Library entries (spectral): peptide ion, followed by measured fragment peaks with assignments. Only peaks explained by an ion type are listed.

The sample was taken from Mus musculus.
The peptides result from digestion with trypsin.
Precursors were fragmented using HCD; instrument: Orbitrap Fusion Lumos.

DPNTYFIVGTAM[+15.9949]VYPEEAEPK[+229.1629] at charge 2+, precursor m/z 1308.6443
120.081 | 3 immonium F
136.075 | 7 immonium Y
185.092 | 3 a2
212.103 | 15 int(PN)
213.087 | 4 b2
216.098 | 3 int(NT)
227.102 | 4 int(PE)
230.170 | 14 intact tag
237.123 | 3 int(TY-CO)
265.118 | 4 int(TY)
295.140 | 12 int(PNT-H2O)
309.119 | 3 b3-H2O
311.139 | 3 int(YF)
313.150 | 16 int(PNT)
327.129 | 4 b3
356.145 | 4 int(PEE)
376.275 | 11 y1
377.149 | 2 int(GTAM[+15.9949])
379.162 | 2 int(NTY)
410.167 | 19 b4-H2O
412.186 | 3 int(TYF)
424.222 | 2 int(YFI)
427.182 | 3 int(PEEA)
428.178 | 11 b4
473.328 | 100 y2
476.215 | 8 int(PNTY)
556.225 | 5 int(PEEAE)
563.245 | 4 a5
573.230 | 9 b5-H2O
584.361 | 6 y3-H2O
591.241 | 9 b5
602.371 | 11 y3
623.283 | 4 int(PNTYF)
673.407 | 11 y4
720.296 | 4 b6-H2O
738.309 | 14 b6
802.450 | 6 y5
833.383 | 3 b7-H2O
851.394 | 4 b7
1010.534 | 3 y7-H2O
1028.546 | 37 y7
1191.608 | 10 y8
1192.612 | 14 y8 M+1
1290.673 | 3 y9
1602.822 | 3 y13-CH4SO
1603.823 | 5 y13-CH4SO M+1
Chance of being right: 0.99

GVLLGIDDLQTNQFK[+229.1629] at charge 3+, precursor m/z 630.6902
120.081 | 10 immonium F
143.118 | 16 int(LG-CO)
157.097 | 21 b2
171.113 | 8 int(LG)
199.181 | 14 int(LL-CO)
201.123 | 6 int(ID-CO)
227.175 | 8 int(LL)
229.118 | 6 int(ID)
230.170 | 30 intact tag
231.061 | 5 int(DD)
242.150 | 6 int(LQ)
270.181 | 48 b3
284.197 | 8 int(LLG)
286.140 | 8 int(GID)
344.145 | 17 int(IDD)
376.276 | 100 y1
399.224 | 7 int(LGID)
401.167 | 20 int(GIDD)
412.292 | 7 a5
440.287 | 5 b5
523.344 | 98 y2
633.392 | 5 y3-H2O
634.376 | 22 y3-NH3
651.403 | 41 y3
748.420 | 13 y4-NH3
765.445 | 33 y4
849.467 | 16 y5-NH3
866.493 | 48 y5
976.540 | 7 y6-H2O
977.525 | 16 y6-NH3
994.551 | 18 y6
Chance of being right: 0.99

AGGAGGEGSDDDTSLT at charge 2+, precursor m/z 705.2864
120.065 | 45 y1
186.087 | 100 b3
187.071 | 22 int(GE)
215.139 | 36 y2-H2O
229.129 | 54 a4
231.061 | 20 int(DD)
233.149 | 35 y2
243.109 | 17 int(GGAG)
244.093 | 28 int(GGE)
257.125 | 25 b4
286.151 | 14 a5
301.114 | 12 int(GGEG)
302.171 | 36 y3-H2O
314.146 | 17 b5
315.130 | 15 int(AGGE)
343.172 | 11 a6
346.088 | 13 int(DDD)
353.157 | 19 b6-H2O
371.167 | 17 b6
375.115 | 19 int(GSDD)
433.120 | 16 int(SDDD)
472.215 | 14 a7
482.199 | 40 b7-H2O
500.210 | 43 b7
539.222 | 25 b8-H2O
626.253 | 25 b9-H2O
741.280 | 15 b10-H2O
759.290 | 27 b10
874.318 | 25 b11
971.334 | 19 b12-H2O
989.344 | 39 b12
1072.380 | 19 b13-H2O
1159.412 | 22 b14-H2O
Chance of being right: 0.99

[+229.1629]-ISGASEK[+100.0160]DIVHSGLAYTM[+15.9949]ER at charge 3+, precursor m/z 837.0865
136.076 | 4 immonium Y
175.119 | 13 y1
230.170 | 22 intact tag
315.260 | 4 a1
343.254 | 7 b1
430.287 | 4 b2
487.308 | 4 b3
530.351 | 4 a4
550.274 | 7 b8-H2O²⁺
558.345 | 15 b4
645.377 | 12 b5
651.310 | 6 y5-CH4SO
722.348 | 7 y6-CH4SO
746.426 | 5 a6
756.409 | 4 b6-H2O
774.420 | 22 b6
786.346 | 4 y6
835.431 | 6 y7-CH4SO
892.453 | 24 y8-CH4SO
956.451 | 7 y8
979.485 | 49 y9-CH4SO
1002.529 | 6 b7
1043.484 | 12 y9
1116.544 | 38 y10-CH4SO
1117.554 | 100 b8
1180.542 | 7 y10
1215.612 | 11 y11-CH4SO
1216.615 | 14 y11-CH4SO M+1
1230.643 | 18 b9
1329.707 | 16 b10
Chance of being right: 0.90

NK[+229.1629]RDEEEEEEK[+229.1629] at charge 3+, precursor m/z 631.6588
230.170 | 94 intact tag
363.708 | 25 b4-NH3²⁺
376.276 | 70 y1
428.228 | 23 b5-NH3²⁺
436.743 | 40 b5²⁺
472.310 | 19 b2
492.751 | 30 b6-NH3²⁺
501.265 | 42 b6²⁺
505.319 | 65 y2
565.785 | 40 b7²⁺
611.383 | 19 b3-NH3
625.654 | 55 parent-H2O³⁺
625.983 | 100 parent-NH3³⁺
634.361 | 51 y3
694.828 | 57 b9²⁺
726.407 | 18 b4-NH3
759.350 | 37 b10²⁺
763.403 | 67 y4
892.447 | 55 y5
984.488 | 18 b6-NH3
1021.488 | 50 y6
1265.560 | 21 y8
Chance of being right: 0.99

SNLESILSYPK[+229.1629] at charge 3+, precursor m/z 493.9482
136.076 | 72 immonium Y
173.128 | 4 int(SI-CO)
174.087 | 1 a2
183.113 | 2 int(SI-H2O)
185.055 | 2 b2-NH3
199.071 | 2 int(ES-H2O)
200.139 | 2 int(NL-CO)
201.123 | 4 int(SI)
202.082 | 19 b2
215.139 | 1 int(LE-CO)
217.082 | 2 int(ES)
228.134 | 2 int(NL)
230.170 | 17 intact tag
237.168 | 27 y2²⁺
243.134 | 5 int(LE)
297.156 | 1 b3-H2O
298.140 | 1 b3-NH3
312.155 | 7 int(LES-H2O)
315.166 | 7 b3
330.166 | 4 int(LES)
339.166 | 1 int(NLE-H2O)
357.177 | 2 int(NLE)
376.276 | 49 y1
426.199 | 2 b4-H2O
427.182 | 3 b4-NH3
444.209 | 3 b4
473.328 | 100 y2
513.230 | 3 b5-H2O
514.213 | 2 b5-NH3
531.241 | 2 b5
626.314 | 2 b6-H2O
636.391 | 3 y3
723.423 | 4 y4
Chance of being right: 0.99